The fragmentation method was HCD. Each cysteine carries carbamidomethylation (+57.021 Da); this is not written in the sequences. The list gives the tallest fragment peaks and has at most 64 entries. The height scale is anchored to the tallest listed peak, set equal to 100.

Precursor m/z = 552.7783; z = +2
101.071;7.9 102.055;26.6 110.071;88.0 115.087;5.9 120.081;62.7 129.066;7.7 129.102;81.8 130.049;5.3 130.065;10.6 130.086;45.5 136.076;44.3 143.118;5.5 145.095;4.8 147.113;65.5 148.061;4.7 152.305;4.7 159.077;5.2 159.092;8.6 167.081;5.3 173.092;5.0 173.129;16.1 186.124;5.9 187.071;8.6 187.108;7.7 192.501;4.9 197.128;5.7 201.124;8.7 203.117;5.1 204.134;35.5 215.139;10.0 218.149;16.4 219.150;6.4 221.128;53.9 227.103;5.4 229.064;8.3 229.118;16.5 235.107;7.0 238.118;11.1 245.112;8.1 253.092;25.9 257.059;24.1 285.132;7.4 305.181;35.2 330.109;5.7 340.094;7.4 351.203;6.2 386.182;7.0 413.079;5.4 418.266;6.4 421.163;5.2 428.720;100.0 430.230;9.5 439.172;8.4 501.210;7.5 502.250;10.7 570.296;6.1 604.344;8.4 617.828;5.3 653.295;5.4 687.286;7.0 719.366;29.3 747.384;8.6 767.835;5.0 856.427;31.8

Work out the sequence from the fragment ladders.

The precursor, m/z 552.7783 with charge state 2+, has neutral mass 1103.542 Da.

From the C-terminus, the y series, with water plus one proton (19.018) as its origin:
y1 147.113: +128.095 = K
y2 204.134: +57.021 = G
y3 305.181: +101.047 = T
y4 418.266: +113.085 = L/I
y5 604.344: +186.078 = W
y6 719.366: +115.022 = D
y7 856.427: +137.061 = H
From the final y ion to the whole peptide (MH+): 248.12 = a gap that could be F + T

b ions read from the N-terminal end; the starting point is a proton (1.007):
b? 386.182: +385.175 = residues not identified by this step
b? 501.210: +115.028 = D
b? 687.286: +186.076 = W

Together the steps give {248.12}HDWLTGK, with each open stretch written as its mass. Mass does not tell L from I, so L stands for either.

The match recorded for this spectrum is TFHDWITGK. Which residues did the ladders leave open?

The gap of 248.12 is TF, calculated 248.116.
Its calculated mass is 1103.540 Da, and the precursor gives 1103.542.

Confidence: almost certain
Fragment annotation: 428.720 y7^2; 110.071 immonium H; 129.102 y1-H2O; 147.113 y1; 120.081 immonium F; 221.128 a2; 130.086 y1-NH3; 204.134 y2; 305.181 y3; 856.427 y7; 719.366 y6; 253.092 int. HD; 502.250 y8^2; 215.139 int. IT; 201.124 y4-NH3^2; 159.092 immonium W; 439.172 int. HDW; 604.344 y5; 187.108 y2-NH3; 501.210 b4; 285.132 int. FH; 386.182 b3; 687.286 b5; 418.266 y4; 186.124 y2-H2O; 197.128 int. IT-H2O; 159.077 int. TG